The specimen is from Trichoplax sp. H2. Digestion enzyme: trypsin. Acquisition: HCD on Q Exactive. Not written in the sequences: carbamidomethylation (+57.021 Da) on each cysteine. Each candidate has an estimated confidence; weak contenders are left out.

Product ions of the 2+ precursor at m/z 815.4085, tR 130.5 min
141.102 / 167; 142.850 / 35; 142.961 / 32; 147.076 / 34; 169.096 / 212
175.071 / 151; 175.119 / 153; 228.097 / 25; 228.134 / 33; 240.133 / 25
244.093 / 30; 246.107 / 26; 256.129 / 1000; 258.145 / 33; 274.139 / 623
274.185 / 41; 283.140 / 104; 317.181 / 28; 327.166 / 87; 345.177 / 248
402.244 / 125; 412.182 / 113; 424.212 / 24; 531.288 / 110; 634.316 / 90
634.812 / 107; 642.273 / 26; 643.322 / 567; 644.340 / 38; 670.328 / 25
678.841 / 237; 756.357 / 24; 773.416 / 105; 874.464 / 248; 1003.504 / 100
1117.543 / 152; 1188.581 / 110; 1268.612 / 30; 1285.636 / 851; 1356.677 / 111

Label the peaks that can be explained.
int(AP-CO) = 141.10, a(2) = 147.08, int(AP) = 169.10, b(2) = 175.07, y(1) = 175.12, int(QV) = 228.13, int(APA) = 240.13, int(NE) = 244.09, b(3)-H2O = 256.13, int(SVA) = 258.15, b(3) = 274.14, y(2) = 274.19, int(PAN) = 283.14, a(4) = 317.18, b(4)-H2O = 327.17, b(4) = 345.18, y(3) = 402.24, int(PANE) = 412.18, b(5)-H2O = 424.21, y(4) = 531.29, y(11)-H2O++ = 634.32, y(11)-NH3++ = 634.81, int(PANETE) = 642.27, y(11)++ = 643.32, y(12)-NH3++ = 670.33, y(12)++ = 678.84, b(8) = 756.36, y(6) = 773.42, y(7) = 874.46, y(8) = 1003.50, y(9) = 1117.54, y(10) = 1188.58, y(11)-NH3 = 1268.61, y(11) = 1285.64, y(12) = 1356.68

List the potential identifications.
SSVAPANETELEQVR
How sure: confident
Other candidates: none

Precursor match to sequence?
From the calculated m/z, 815.4076, an error of +1.1 ppm follows.

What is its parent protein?
Aquaglyceroporin-3 (TRIADDRAFT_51804, B3RKX8, Trichoplax adhaerens), residues 244 to 258.